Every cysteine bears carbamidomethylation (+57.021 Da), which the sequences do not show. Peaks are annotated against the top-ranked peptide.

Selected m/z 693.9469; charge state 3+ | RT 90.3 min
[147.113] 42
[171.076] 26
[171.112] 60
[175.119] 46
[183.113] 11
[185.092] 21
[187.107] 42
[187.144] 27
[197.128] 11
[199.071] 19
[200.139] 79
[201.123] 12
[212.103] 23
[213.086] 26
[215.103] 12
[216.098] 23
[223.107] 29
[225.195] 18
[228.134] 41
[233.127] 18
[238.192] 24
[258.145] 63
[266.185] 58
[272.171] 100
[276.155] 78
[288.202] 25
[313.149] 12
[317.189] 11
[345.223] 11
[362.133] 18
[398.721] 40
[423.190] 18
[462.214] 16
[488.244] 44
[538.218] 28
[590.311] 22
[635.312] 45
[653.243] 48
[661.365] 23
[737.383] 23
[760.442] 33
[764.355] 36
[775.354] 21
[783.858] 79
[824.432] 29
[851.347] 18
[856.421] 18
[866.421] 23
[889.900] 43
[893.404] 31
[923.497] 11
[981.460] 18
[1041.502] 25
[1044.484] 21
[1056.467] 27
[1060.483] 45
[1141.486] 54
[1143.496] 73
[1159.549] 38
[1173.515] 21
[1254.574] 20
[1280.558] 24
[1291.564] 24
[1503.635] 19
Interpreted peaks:
m/z 175.119: y1
m/z 272.171: y2
m/z 488.244: y4
m/z 635.312: y5
m/z 764.355: y6
m/z 893.404: y7
m/z 1056.467: y8
m/z 1143.496: y9
m/z 1280.558: y10
m/z 199.071: b2-H2O
m/z 362.133: b3-H2O
Top hit: ESYSDSMHSYEEFSEPR (99%)
Modifications: none | Calculated mass: 2078.8164 Da | Error: +1.2 ppm | Bond coverage: 9 of 16 | Protein's organism: Mus musculus | Neutral mass: 2078.819 Da

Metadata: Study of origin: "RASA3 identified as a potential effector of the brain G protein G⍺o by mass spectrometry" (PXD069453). Species sampled: Mus musculus. Sample conditions: material: whole brain lysate immunoprecipitate; treatment: anti-Gαo IP, GTPγS; dose: 100 µM nucleotide; extract: gel plug in-gel tryptic digest. The proteins had been digested by trypsin. Mass spectrometer: Q Exactive Plus.